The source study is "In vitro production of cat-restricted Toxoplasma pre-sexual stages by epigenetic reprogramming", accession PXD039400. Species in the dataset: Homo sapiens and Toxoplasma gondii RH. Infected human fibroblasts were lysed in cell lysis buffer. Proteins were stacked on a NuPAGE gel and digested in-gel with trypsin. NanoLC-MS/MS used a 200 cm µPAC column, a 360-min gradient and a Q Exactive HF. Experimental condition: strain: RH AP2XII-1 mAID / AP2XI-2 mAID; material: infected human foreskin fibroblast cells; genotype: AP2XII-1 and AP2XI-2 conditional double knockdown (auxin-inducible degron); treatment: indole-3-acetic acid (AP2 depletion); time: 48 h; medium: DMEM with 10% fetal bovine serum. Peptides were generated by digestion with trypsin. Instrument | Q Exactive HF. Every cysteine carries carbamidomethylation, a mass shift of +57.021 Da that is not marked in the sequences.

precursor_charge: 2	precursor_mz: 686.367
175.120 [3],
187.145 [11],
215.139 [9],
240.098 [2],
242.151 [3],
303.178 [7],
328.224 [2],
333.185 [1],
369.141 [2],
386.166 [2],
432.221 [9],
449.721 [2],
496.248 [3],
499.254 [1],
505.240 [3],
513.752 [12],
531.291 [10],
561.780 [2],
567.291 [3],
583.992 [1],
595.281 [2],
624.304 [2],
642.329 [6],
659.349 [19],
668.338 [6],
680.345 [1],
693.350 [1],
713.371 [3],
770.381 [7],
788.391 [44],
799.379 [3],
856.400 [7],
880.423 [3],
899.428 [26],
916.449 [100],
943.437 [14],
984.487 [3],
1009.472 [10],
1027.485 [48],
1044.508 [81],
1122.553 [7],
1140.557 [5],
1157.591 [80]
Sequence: TLLQQEQVEQR
Estimated confidence: 99%
Modifications: none
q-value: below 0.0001
Taxon: Toxoplasma gondii
Measured neutral mass: 1370.719 Da
Residues whose order the peaks leave open: T1-L2
Annotated peaks: 175.120 -> y1 +R; 303.178 -> y2 +Q; 432.221 -> y3 +E; 531.291 -> y4 +V; 659.349 -> y5 +Q; 788.391 -> y6 +E; 916.449 -> y7 +Q; 1044.508 -> y8 +Q; 1157.591 -> y9 +L; 215.139 -> b2 +TL; 328.224 -> b3 +L; 770.381 -> y6-H2O; 899.428 -> y7-NH3; 449.721 -> y7-H2O++; 1027.485 -> y8-NH3; 513.752 -> y8-H2O++; 1140.557 -> y9-NH3; 187.145 -> a2; 242.151 -> int(LQ); 386.166 -> int(QQE); 499.254 -> int(LQQE)